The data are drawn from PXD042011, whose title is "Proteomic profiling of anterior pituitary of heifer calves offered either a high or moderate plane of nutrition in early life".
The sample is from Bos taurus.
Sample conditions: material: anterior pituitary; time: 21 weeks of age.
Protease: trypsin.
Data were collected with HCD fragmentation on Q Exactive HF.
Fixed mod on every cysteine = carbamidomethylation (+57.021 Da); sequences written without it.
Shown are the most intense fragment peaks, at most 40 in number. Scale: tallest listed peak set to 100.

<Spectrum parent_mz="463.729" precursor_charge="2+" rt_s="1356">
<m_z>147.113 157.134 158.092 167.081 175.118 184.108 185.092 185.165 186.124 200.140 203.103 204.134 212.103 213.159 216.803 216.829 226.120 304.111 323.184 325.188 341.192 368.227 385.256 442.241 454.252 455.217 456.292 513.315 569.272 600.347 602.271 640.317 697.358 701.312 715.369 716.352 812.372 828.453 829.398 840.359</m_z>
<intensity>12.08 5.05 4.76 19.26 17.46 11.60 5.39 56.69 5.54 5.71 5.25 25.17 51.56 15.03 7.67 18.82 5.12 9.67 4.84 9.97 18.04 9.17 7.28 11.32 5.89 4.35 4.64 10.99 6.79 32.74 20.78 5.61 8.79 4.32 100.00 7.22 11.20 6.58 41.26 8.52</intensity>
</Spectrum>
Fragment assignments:
147.11,y1 +K
204.13,y2 +G
341.19,y3 +H
442.24,y4 +T
602.27,y5 +C
829.40,y7 +NL
212.10,b2 +PN
325.19,b3 +L
186.12,y2-H2O
323.18,y3-H2O
812.37,y7-NH3
184.11,a2
455.22,precursor-NH3++
Proposed sequence: PNLCTHGK (prob. 99%)
Mods: only the fixed ones
Chemical formula: C38H63N13O12S
Theoretical neutral mass: 925.4440 Da
Intensity explained: 37%
Cleavages seen: 7 of 7
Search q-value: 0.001
Protein: Fibrillin-1 (FBN1, P98133)
Position in protein: 1036-1043
Protein's organism: Bos taurus
Peptide ends: one end was not made by the enzyme
Order taken from the database: none